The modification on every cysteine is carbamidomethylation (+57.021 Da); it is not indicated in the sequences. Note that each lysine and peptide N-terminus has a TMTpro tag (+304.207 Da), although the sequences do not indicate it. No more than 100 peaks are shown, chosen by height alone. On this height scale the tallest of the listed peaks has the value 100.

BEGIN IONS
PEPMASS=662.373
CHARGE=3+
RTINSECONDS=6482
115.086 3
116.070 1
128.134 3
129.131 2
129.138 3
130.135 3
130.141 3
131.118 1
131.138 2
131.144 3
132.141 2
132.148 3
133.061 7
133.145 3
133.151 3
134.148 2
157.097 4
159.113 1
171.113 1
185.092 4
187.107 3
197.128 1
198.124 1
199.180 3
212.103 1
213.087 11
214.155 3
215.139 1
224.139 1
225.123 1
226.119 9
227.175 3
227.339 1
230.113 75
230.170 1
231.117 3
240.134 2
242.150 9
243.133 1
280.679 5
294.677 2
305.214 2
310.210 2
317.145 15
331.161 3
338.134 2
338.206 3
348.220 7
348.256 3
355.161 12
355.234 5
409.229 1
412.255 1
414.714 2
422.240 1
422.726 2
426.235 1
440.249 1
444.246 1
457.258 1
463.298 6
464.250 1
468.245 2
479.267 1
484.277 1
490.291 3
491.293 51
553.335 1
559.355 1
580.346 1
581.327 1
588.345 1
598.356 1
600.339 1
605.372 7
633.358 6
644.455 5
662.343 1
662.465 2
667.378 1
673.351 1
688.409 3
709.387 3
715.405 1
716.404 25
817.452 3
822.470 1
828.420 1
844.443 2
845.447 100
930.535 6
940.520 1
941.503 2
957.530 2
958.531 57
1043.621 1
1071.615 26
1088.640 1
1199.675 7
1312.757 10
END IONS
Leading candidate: WPQELLQLLGSVSPN
How sure: 99%
Also possible: n/a
Mods: only the fixed ones
Elemental formula: C85[13C]7H146N20[15N]2O26
Theoretical neutral mass: 1984.0954 Da
Share of listed intensity explained: 85%
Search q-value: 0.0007
Source protein: Neurochondrin (Ncdn, O35095)
Residues: 663-677
Taxon: Rattus norvegicus
Measured neutral mass: 1984.097 Da
Assigned peaks:
tag reporter 128.134
tag reporter 129.131
tag reporter 129.138
tag reporter 130.135
tag reporter 130.141
tag reporter 131.138
tag reporter 131.144
tag reporter 132.141
tag reporter 132.148
tag reporter 133.145
tag reporter 133.151
tag reporter 134.148
int. SP-CO 157.097
int. SV-CO 159.113
int. LG 171.113
int. SP 185.092
int. SV 187.107
int. PQ-CO 198.124
int. LL-CO 199.180
y2-H2O 212.103
y2-NH3 213.087
int. LQ-CO 214.155
int. EL-CO 215.139
int. EL-H2O 225.123
int. PQ 226.119
int. LL 227.175
y2 230.113
y2 M+1 231.117
int. LQ 242.150
int. EL 243.133
intact tag 305.214
y3 317.145
int. GSVS 331.161
int. PQE 355.161
int. LLQ 355.234
int. QLLG 412.255
a1 463.298
int. PQEL 468.245
int. QELL 484.277
b1 491.293
int. PQELL 581.327
b2 588.345
y7 673.351
a3 688.409
int. PQELLQ 709.387
b3 716.404
a4 817.452
b4-NH3 828.420
b4 845.447
a5 930.535
b5-H2O 940.520
b5-NH3 941.503
b5 958.531
a6 1043.621
b6 1071.615
b7 1199.675
b8 1312.757

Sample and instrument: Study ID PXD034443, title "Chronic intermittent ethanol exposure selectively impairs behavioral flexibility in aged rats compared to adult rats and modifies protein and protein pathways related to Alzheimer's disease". The analysed material came from Rattus norvegicus. Sample conditions: material: hippocampus; time: aged (70 weeks old at start); tmt mix: ethanol gavage and water gavage rats; fraction: 21. For digestion, trypsin was used. The instrument in this experiment was Q Exactive HF.